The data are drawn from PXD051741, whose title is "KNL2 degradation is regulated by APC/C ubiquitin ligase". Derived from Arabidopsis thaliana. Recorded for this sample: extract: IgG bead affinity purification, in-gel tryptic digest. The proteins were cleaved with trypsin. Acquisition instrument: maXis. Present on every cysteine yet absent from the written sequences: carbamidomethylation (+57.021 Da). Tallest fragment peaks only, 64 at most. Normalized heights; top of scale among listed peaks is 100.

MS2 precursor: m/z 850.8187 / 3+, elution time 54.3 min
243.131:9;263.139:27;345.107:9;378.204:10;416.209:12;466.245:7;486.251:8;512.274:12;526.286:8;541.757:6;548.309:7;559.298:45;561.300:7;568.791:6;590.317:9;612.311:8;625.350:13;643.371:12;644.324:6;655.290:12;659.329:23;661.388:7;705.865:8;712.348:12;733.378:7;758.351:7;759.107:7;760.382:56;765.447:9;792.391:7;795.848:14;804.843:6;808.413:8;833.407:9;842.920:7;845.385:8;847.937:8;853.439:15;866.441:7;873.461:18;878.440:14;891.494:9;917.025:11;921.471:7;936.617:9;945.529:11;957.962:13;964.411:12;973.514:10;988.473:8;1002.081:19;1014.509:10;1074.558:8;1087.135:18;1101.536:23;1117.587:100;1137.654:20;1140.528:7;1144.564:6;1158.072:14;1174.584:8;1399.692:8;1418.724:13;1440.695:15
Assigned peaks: 936.617 (y8), 917.025 (y16^2), 945.529 (y17^2 +G), 1002.081 (y18^2 +L), 1087.135 (y20^2 +GL), 1137.654 (y21^2 +T), 378.204 (b3 +YLT), 548.309 (b5 +GL), 661.388 (b6 +L), 643.371 (b6-H2O), 590.317 (b11-H2O^2)
Putative peptide: YLTGLLGNDHIAAQFLLLHLLSK
Match confidence: 0.90
Elemental formula: C120H192N30O31 | Calculated monoisotopic mass: 2549.4370 Da | Precursor error: -1.1 ppm | Bonds covered: 6 of 22 | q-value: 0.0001 | Neutral mass: 2549.434 Da | Residues the ladder does not order: Y1-L2, G4-L5, N8-F15, L16-K23